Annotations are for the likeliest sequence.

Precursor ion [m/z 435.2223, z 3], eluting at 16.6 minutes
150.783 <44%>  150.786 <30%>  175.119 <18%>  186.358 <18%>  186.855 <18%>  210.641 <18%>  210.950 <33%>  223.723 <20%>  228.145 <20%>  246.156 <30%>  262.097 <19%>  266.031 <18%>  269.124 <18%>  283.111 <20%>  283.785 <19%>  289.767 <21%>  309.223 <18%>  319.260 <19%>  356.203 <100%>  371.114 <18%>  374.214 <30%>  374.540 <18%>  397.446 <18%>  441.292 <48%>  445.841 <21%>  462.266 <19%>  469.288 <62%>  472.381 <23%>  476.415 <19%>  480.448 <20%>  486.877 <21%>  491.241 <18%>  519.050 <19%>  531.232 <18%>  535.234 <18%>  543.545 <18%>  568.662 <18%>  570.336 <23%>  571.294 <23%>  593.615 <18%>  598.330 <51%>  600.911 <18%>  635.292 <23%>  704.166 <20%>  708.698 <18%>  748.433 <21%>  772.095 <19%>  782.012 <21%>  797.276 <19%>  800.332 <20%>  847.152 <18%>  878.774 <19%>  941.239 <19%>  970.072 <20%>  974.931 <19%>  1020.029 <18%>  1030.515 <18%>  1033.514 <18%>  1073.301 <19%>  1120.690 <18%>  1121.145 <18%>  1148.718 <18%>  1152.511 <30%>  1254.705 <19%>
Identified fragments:
- y1 +R, 175.119
- y2 +A, 246.156
- y3 +Q, 374.214
- y5 +NM(ox), 635.292
- b2 +RA, 228.145
- b3 +Q, 356.203
- b4 +L, 469.288
- b5 +E, 598.330
- y5-CH4SO, 571.294
- a4, 441.292
- a5, 570.336
Peptide: RAQLEANM(ox)QAR (99%)
Theoretical neutral mass: 1302.6463 Da; Bond coverage: 8 of 10; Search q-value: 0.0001; Organism: Chlamydomonas reinhardtii; Precursor neutral mass: 1302.645 Da; Order not fixed by the main ion series: R1-A2, N7-M8

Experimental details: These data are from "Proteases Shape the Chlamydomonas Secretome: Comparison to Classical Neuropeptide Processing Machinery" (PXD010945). Taxon: Chlamydomonas reinhardtii. The sample: material: soluble secretome of mating gametes; extract: SDS-PAGE gel slice, tryptic digest. Enzyme used for proteolysis: trypsin. Instrument of acquisition: Orbitrap Fusion.